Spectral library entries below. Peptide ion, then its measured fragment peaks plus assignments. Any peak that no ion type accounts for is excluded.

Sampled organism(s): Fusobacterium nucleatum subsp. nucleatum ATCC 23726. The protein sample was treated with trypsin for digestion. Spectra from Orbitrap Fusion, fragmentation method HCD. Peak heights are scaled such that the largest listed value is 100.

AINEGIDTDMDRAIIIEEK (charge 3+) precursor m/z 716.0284
157.1337	100	a2
185.1288	28	b2
200.1399	7	internal IN-CO
216.0983	21	internal NE-CO
226.0828	30	internal NE-H2O
228.1349	10	internal IN
229.1189	17	internal ID
243.1346	10	internal IE
244.0934	42	internal NE
258.1456	36	y2-H2O
276.1561	35	y2
286.1408	6	internal GID
299.1722	12	b3
300.1561	6	internal EGI
301.1152	22	internal NEG
387.1887	35	y3-H2O
405.1995	20	y3
518.2841	22	y4
609.3327	6	y10++
631.3695	12	y5
774.8865	23	y13++
831.4301	9	y14++
859.9394	27	y15++
924.4682	23	y16++
971.5941	8	y8
972.9670	7	y17-NH3++
981.4843	10	y17++
1548.7678	7	y13
P(correct): 0.99

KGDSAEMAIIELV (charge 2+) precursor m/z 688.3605
157.1336	2	internal AI-CO
185.1285	3	internal AI
199.1807	10	internal II-CO
215.1393	18	internal IE-CO
225.1237	4	internal IE-H2O
227.1758	7	internal II
231.1706	24	y2
243.1343	26	internal IE
301.1512	4	b3
332.1281	2	internal AEM
356.2187	6	internal IIE
360.1557	3	b7++
395.6745	12	b8++
441.2101	2	b5-H2O
452.2170	4	b9++
459.2212	4	b5
570.2539	3	b6-H2O
588.2637	12	b6
701.2935	2	b7-H2O
719.3047	21	b7
762.3481	3	a8
772.3302	5	b8-H2O
790.3416	77	b8
875.4309	9	a9
885.4164	5	b9-H2O
903.4258	100	b9
988.5163	2	a10
1016.5093	19	b10
1127.5424	3	b11-H2O
1145.5519	19	b11
P(correct): 0.99

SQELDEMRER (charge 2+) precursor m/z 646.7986
175.1192	54	y1
199.0718	14	b2-NH3
201.1239	7	internal LD-CO
216.0983	84	b2
229.1186	6	internal LD
304.1620	12	y2
328.1146	18	b3-NH3
345.1414	38	b3
351.6719	14	y5-H2O++
360.6773	100	y5++
418.1913	10	y6++
443.2372	6	y3-NH3
474.7327	36	y7++
539.2539	17	y8++
546.2351	5	internal EMRE
573.2508	5	b5
574.2772	19	y4-NH3
591.3040	14	y4
594.7723	6	y9-NH3++
603.2838	5	y9++
637.7943	12	precursor-H2O++
703.3196	22	y5-NH3
720.3475	17	y5
818.3475	40	y6-NH3
835.3727	14	y6
931.4318	33	y7-NH3
948.4592	6	y7
989.4341	7	b8
1060.4740	37	y8-NH3
1077.4993	8	y8
1090.4829	14	a9
1118.4781	8	b9
P(correct): 0.99

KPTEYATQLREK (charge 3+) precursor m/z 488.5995
129.1023	100	y1-H2O
130.0863	16	y1-NH3
136.0757	28	Imm-Y
147.1129	33	y1
171.1130	17	internal PT-CO
181.0974	10	internal PT-H2O
199.1080	12	internal PT
203.1029	8	internal TE-CO
226.1554	12	b2
231.0979	14	internal TE
258.1453	22	y2-H2O
276.1560	25	y2
310.1403	14	internal PTE-H2O
328.1512	14	internal PTE
328.6908	5	y5-NH3++
387.7281	5	y6++
432.2572	9	y3
456.2467	10	b4
491.2145	8	internal PTEY
504.7780	6	y8++
545.3421	27	y4
619.3104	16	b5
656.3744	11	y5-NH3
668.3508	12	y11++
673.4006	28	y5
690.3466	14	b6
774.4485	32	y6
845.4832	25	y7
1008.5488	18	y8
1137.5908	14	y9
1238.6392	15	y10
P(correct): 0.99

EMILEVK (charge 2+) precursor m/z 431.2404
102.0551	15	a1
104.0530	9	Imm-M
129.1025	100	y1-H2O
130.0865	47	y1-NH3
147.1131	83	y1
228.1711	7	y2-H2O
233.0960	21	a2
243.0805	6	b2-H2O
246.1818	62	y2
261.0911	7	b2
342.2032	5	internal LEV
356.1653	5	b3-H2O
356.2188	20	internal ILE
357.2144	42	y3-H2O
375.2247	16	y3
488.3089	36	y4
601.3931	16	y5
P(correct): 0.99